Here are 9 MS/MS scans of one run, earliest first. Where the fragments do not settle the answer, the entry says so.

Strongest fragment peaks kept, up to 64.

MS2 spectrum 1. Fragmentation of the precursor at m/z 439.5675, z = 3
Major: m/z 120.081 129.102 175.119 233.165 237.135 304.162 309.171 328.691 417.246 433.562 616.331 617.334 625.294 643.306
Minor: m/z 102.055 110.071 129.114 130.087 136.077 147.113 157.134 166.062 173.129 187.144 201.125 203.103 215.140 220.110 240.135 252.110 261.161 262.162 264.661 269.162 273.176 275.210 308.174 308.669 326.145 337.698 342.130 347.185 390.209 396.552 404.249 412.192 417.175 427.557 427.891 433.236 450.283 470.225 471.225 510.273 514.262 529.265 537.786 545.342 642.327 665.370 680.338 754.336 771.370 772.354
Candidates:
* ELREN[Deamidated]EKIER (confidence 90%)
Modifications: deamidation on N5
Precursor mass error: +5.7 ppm
Stretches of unproven order: R3-N5
Labelled peaks: 175.119 y1; 304.162 y2; 417.246 y3; 545.342 y4; 273.176 y4(2+); 337.698 y5(2+); 537.786 y8(2+); 396.552 y9(3+); 643.306 b5; 772.354 b6; 264.661 y4-NH3(2+); 328.691 y5-H2O(2+); 529.265 y8-NH3(2+); 510.273 b4-H2O; 625.294 b5-H2O; 754.336 b6-H2O; 102.055 a1; 215.140 a2; 433.562 parent-H2O(3+); 514.262 int LREN[Deamidated]; 129.114 imm(R)

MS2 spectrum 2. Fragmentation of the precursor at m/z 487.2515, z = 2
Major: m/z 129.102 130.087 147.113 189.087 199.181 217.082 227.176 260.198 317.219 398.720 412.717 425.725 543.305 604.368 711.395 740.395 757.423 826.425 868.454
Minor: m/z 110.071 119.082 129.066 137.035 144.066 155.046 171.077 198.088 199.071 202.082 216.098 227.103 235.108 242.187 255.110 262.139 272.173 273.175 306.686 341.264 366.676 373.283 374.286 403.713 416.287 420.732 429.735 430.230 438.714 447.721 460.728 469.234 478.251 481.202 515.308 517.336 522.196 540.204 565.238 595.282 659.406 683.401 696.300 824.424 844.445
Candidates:
* DTH[Oxidation]STVGLK (confidence 90%)
Modifications: oxidation on H3
Precursor mass error: +0.8 ppm
Stretches of unproven order: none
Labelled peaks: 147.113 y1; 260.198 y2; 317.219 y3; 416.287 y4; 517.336 y5; 604.368 y6; 757.423 y7; 429.735 y8(2+); 217.082 b2; 129.102 y1-H2O; 130.087 y1-NH3; 242.187 y2-H2O; 740.395 y7-NH3; 420.732 y8-H2O(2+); 199.071 b2-H2O; 540.204 b5-H2O; 696.300 b7-H2O; 189.087 a2; 478.251 parent-H2O(2+); 255.110 int TH[Oxidation]; 110.071 imm(H)

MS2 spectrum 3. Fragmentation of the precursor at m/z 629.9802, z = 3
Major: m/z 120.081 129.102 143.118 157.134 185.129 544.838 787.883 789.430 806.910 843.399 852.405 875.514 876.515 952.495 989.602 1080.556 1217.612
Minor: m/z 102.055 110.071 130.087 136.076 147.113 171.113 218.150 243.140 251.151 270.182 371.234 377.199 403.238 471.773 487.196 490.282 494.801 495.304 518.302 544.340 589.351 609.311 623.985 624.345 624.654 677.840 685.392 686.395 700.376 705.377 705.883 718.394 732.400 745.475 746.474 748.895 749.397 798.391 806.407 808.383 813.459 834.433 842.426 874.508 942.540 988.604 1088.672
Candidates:
* AIEGYHHQYAEVIMRA (confidence 99%)
Modifications: none
Precursor mass error: +4.8 ppm
Stretches of unproven order: A1-I2, G4-Y5, M14-A16
Labelled peaks: 377.199 y3; 490.282 y4; 589.351 y5; 718.394 y6; 789.430 y7; 952.495 y8; 1080.556 y9; 1217.612 y10; 609.311 y10(2+); 677.840 y11(2+); 787.883 y13(2+); 852.405 y14(2+); 185.129 b2; 808.383 b7; 843.399 y14-H2O(2+); 157.134 a2; 487.196 int EGYH; 102.055 imm(E); 110.071 imm(H); 136.076 imm(Y)

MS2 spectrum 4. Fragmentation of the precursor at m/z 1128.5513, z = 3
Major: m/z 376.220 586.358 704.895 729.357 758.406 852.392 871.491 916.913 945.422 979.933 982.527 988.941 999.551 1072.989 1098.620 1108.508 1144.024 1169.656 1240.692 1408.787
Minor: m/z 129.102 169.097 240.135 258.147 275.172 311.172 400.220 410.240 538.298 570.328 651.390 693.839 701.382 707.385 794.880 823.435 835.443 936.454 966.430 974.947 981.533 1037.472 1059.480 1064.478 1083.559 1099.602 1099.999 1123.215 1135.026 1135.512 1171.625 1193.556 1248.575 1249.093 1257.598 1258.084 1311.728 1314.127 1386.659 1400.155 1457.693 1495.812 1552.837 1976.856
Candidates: no peptide assigned

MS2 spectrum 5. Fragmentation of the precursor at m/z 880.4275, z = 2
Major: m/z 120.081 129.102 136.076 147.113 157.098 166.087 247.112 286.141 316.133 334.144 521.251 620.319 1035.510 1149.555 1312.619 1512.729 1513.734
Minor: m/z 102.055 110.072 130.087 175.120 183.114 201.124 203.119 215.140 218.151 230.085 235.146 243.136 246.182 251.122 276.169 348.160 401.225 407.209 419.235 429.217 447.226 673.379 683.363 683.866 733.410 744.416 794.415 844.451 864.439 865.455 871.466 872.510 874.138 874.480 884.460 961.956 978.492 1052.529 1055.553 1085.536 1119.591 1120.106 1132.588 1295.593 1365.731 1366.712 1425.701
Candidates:
* VM[Oxidation]SIYNGNMIVNMTR at M+1 (confidence 99%)
Modifications: oxidation on M2
Stretches of unproven order: V1-M2
Labelled peaks: 175.120 y1; 276.169 y2; 407.209 y3; 521.251 y4; 620.319 y5; 733.410 y6; 864.439 y7; 978.492 y8; 1035.510 y9; 1149.555 y10; 1312.619 y11; 1425.701 y12; 1512.729 y13; 247.112 b2; 334.144 b3; 447.226 b4; 1295.593 y11-NH3; 183.114 b2-CH4SO; 316.133 b3-H2O; 429.217 b4-H2O; 419.235 a4; 201.124 int SI; 348.160 int M[Oxidation]SI; 136.076 imm(Y); 1513.734 y13 iso1

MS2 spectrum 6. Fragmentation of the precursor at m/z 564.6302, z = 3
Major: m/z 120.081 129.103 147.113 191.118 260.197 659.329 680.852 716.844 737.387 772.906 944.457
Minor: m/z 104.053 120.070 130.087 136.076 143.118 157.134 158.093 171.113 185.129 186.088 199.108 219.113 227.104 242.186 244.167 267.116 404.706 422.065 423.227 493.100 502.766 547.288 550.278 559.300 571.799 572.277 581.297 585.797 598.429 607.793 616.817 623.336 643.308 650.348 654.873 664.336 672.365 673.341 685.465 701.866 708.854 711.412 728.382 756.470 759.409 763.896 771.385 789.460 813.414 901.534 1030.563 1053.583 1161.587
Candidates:
* FAAGIAPVAPVIGDDLK + a calcium ion in place of two protons (+37.947 Da) (site open) (confidence 40%)
Labelled peaks: 147.113 y1; 260.197 y2; 1161.587 y11; 581.297 y11(2+); 616.817 y12(2+); 701.866 y14(2+); 737.387 y15(2+); 772.906 y16(2+); 219.113 b2; 129.103 y1-H2O; 130.087 y1-NH3; 242.186 y2-H2O; 728.382 y15-H2O(2+); 763.896 y16-H2O(2+); 191.118 a2; 120.081 imm(F)

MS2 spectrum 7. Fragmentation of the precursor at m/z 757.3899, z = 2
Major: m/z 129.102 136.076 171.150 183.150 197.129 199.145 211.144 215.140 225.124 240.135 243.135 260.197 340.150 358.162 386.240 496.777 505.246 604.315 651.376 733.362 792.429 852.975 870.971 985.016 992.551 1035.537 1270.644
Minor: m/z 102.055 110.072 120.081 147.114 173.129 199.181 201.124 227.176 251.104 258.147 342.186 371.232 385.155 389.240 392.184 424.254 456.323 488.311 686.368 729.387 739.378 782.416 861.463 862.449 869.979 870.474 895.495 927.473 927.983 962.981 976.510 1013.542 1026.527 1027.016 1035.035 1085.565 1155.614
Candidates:
* ELDYPLMYVEKI at M+1 (confidence 99%)
Modifications: none
Stretches of unproven order: E1-L2, K11-I12
Labelled peaks: 260.197 y2; 389.240 y3; 488.311 y4; 651.376 y5; 782.416 y6; 895.495 y7; 992.551 y8; 496.777 y8(2+); 1155.614 y9; 1270.644 y10; 243.135 b2; 358.162 b3; 371.232 y3-H2O; 225.124 b2-H2O; 340.150 b3-H2O; 102.055 a1; 215.140 a2; 183.150 int PL-CO; 211.144 int PL; 240.135 int EK-H2O; 258.147 int EK; 342.186 int PLM; 392.184 int LDY; 505.246 int YPLM; 604.315 int PLMYV; 733.362 int PLMYVE; 136.076 imm(Y)

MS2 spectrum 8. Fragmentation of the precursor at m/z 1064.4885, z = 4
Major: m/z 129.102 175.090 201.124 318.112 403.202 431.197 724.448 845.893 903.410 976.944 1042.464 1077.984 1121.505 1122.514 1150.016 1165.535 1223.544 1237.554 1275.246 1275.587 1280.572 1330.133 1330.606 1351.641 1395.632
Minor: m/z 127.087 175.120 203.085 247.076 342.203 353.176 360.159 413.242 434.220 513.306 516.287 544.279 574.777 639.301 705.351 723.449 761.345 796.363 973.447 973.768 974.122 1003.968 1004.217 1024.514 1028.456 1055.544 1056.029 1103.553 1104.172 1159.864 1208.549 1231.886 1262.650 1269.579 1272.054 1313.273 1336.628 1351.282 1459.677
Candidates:
* AMDILSEEGLNYKMVNFGSAMFDVANEEGLASDRDQMR at M+1 (confidence 60%)
* AMDILSEEGLN[Deamidated]YKMVNFGSAMFDVANEEGLASDRDQMR (confidence 35%)
The 1 Da shift has two readings: isotope or deamidation.
Labelled peaks under the best match: 175.120 y1; 434.220 y3; 705.351 y5; 353.176 y5(2+); 574.777 y10(2+); 639.301 y11(2+); 796.363 y14(2+); 845.893 y15(2+); 903.410 y16(2+); 976.944 y17(2+); 1042.464 y18(2+); 1077.984 y19(2+); 1121.505 y20(2+); 1150.016 y21(2+); 1223.544 y22(2+); 1280.572 y23(2+); 1395.632 y25(2+); 1459.677 y26(2+); 973.447 y26(3+); 1122.514 y30(3+); 1165.535 y31(3+); 1208.549 y32(3+); 1237.554 y33(3+); 1275.246 y34(3+); 1351.282 y36(3+); 203.085 b2; 318.112 b3; 431.197 b4; 544.279 b5; 1336.628 b12; 1272.054 y23-NH3(2+); 175.090 a2; 403.202 a4; 516.287 a5; 201.124 int LS; 247.076 int MD; 342.203 int DIL; 360.159 int MDI; 1275.587 y34(3+) iso1

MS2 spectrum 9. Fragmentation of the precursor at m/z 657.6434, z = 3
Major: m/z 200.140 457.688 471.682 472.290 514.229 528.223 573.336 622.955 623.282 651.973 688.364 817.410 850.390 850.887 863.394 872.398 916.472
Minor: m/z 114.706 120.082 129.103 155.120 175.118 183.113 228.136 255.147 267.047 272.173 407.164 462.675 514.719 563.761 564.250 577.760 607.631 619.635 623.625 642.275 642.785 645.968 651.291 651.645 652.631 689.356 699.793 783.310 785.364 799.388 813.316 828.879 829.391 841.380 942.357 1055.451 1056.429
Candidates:
* NISSMLEEIVEDTTVPR with a calcium ion in place of two protons (+37.947 Da) (unlocalised) (confidence 90%)
Labelled peaks: 175.118 y1; 272.173 y2; 472.290 y4; 573.336 y5; 688.364 y6; 817.410 y7; 916.472 y8; 785.364 y13(2+); 828.879 y14(2+); 872.398 y15(2+); 228.136 b2; 813.316 b7; 942.357 b8; 1055.451 b9; 255.147 y2-NH3; 799.388 y7-H2O; 863.394 y15-H2O(2+); 200.140 a2; 651.645 parent-H2O(3+); 651.973 parent-NH3(3+)

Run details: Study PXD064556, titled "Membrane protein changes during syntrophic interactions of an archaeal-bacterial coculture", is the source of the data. Species in the dataset: Nitratidesulfovibrio vulgaris str. Hildenborough and Methanococcus maripaludis S2. Sample details: treatment: monoculture; material: whole cells; medium: CCMA medium, anaerobic, 37 °C; time: stationary phase. Protein cleavage by trypsin. MS/MS on Orbitrap Exploris 480, fragmentation by HCD.